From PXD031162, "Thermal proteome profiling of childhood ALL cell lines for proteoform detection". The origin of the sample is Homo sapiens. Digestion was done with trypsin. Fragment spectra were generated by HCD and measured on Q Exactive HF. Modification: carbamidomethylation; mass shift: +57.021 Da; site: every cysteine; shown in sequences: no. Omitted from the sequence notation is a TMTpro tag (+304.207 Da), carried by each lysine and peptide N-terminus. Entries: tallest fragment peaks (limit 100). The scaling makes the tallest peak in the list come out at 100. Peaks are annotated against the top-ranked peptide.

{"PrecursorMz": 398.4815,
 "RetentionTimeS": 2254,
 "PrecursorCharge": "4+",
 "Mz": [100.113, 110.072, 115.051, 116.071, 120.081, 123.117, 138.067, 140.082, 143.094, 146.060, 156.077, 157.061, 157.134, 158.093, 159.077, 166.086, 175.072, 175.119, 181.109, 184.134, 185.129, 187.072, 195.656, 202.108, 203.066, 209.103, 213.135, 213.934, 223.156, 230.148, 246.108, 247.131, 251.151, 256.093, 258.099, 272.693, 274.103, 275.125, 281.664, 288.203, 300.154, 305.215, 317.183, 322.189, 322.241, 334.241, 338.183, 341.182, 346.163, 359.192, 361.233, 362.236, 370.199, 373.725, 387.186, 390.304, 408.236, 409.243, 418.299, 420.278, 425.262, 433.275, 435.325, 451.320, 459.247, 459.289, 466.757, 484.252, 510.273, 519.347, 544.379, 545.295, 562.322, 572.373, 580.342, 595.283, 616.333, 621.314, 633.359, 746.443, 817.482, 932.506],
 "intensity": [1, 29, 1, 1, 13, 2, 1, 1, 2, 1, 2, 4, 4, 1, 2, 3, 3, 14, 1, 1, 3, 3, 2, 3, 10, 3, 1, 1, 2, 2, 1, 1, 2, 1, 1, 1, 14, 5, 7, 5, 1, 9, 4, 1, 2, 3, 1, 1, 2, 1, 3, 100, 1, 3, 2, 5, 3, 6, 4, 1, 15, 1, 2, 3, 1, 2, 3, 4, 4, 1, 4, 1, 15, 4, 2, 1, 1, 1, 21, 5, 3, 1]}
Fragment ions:
362.236	b1+
110.072	imm. H
633.359	y5+
562.322	y4+
425.262	y3+
274.103	internal SDA
175.119	y1+
203.066	internal SD
305.215	cleaved tag
281.664	y4++
409.243	y7++
746.443	y6+
288.203	y2+
275.125	internal HH
317.183	y5++
510.273	y9++
572.373	b3+
157.134	internal AL-CO
544.379	a3+
334.241	a1+
373.725	y6++
175.072	internal SD-CO
408.236	y3-NH3+
817.482	y7+
466.757	y8++
185.129	internal AL
209.103	internal AH
187.072	internal DA
251.151	internal HL
387.186	internal ISDA
346.163	internal AHH
159.077	internal DA-CO
459.289	b2+
223.156	internal HL-CO
322.189	internal LAH
616.333	y5-NH3+
545.295	y4-NH3+
459.247	internal LAHH
300.154	internal DAL
181.109	internal AH-CO
256.093	internal SDA-H2O
247.131	internal HH-CO
158.093	y1-NH3+
213.135	y3++
932.506	y8+
Proposed sequence: GPISDALAHHLR (0.99)
Formula: C64[13C]7H116N20[15N]2O19; Calculated monoisotopic mass: 1589.8963 Da; Precursor error: +0.4 ppm; Backbone bonds with an ion: 11 of 11; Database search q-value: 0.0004; Measured neutral mass: 1589.897 Da